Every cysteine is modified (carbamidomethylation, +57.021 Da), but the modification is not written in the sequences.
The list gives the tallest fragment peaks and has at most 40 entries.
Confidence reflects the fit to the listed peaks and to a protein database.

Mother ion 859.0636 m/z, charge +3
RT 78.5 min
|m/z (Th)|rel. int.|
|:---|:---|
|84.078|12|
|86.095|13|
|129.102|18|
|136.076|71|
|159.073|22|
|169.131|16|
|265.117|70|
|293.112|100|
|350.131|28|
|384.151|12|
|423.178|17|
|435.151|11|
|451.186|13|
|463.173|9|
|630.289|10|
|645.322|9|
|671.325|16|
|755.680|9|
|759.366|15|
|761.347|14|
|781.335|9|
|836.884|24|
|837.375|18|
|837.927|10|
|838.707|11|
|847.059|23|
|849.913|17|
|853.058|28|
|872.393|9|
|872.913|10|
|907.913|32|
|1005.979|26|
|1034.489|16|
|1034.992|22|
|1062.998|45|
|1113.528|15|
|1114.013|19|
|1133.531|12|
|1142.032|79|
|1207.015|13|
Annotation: 645.322 = y6, 759.366 = y7 +N, 630.289 = y11^2, 836.884 = y15^2, 872.393 = y16^2 +A, 907.913 = y17^2 +A, 1005.979 = y19^2 +PV, 1034.489 = y20^2 +G, 1062.998 = y21^2 +G, 1113.528 = y22^2 +T, 1142.032 = y23^2 +G, 293.112 = b2 +YE, 350.131 = b3 +G, 451.186 = b4 +T, 761.347 = b8, 129.102 = y1-H2O, 1133.531 = y23-NH3^2, 265.117 = a2, 853.058 = prec-H2O^3, 86.095 = imm L/I, 136.076 = imm Y, 1034.992 = y20^2 13C
Assignment: YEGTGGPVAALGGWHMTMNPNATDK [fairly high]
Elemental formula: C111H167N31O36S2
Monoisotopic mass: 2574.1631 Da
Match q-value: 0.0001
Protein match: Extracellular solute-binding protein (rbsB-2, I3R826)
Protein positions: 379-403
Taxon: Haloferax mediterranei
Residues whose order the peaks leave open: Y1-E2, P7-V8, L11-W14, H15-M18, P20-K25

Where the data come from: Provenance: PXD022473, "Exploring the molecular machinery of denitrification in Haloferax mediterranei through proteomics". Material from Haloferax mediterranei ATCC 33500 was analysed. Digest: trypsin. Fragmented using CID.